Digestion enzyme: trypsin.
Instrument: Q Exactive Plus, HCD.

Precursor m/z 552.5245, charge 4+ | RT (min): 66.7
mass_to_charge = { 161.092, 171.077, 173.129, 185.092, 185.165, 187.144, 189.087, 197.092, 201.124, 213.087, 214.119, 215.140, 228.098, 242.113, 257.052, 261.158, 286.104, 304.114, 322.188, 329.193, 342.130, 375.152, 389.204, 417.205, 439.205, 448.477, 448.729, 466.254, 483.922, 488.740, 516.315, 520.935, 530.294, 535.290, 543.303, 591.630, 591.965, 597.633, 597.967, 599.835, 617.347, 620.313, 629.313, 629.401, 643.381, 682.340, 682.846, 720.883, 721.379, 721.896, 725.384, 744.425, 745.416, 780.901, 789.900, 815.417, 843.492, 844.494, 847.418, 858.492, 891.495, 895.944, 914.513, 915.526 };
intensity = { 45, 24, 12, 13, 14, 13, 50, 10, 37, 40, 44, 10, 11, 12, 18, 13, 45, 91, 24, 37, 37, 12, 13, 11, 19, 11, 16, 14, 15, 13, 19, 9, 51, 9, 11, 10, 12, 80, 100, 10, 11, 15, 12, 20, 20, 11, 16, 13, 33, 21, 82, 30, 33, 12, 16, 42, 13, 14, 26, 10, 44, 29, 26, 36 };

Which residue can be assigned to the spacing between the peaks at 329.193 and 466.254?
The gap comes to 137.061. The residue that fits is histidine (H), residue mass 137.059.

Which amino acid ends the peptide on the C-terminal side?
Arginine (R).

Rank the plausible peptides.
TSDLPDEPLTSHVSVYHPGR, 99%

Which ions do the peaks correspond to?
329.193 (y(3)) | 466.254 (y(4)) | 629.313 (y(5)) | 815.417 (y(7)) | 620.313 (y(11)++) | 725.384 (y(13)++) | 483.922 (y(13)+++) | 847.418 (y(15)++) | 895.944 (y(16)++) | 597.633 (y(16)+++) | 189.087 (b(2)) | 304.114 (b(3)) | 780.901 (y(14)-H2O++) | 171.077 (b(2)-H2O) | 286.104 (b(3)-H2O) | 161.092 (a(2)) | 342.130 (internal PDE) | 597.967 (y(16)+++ isotope)

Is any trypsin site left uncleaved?
No missed sites.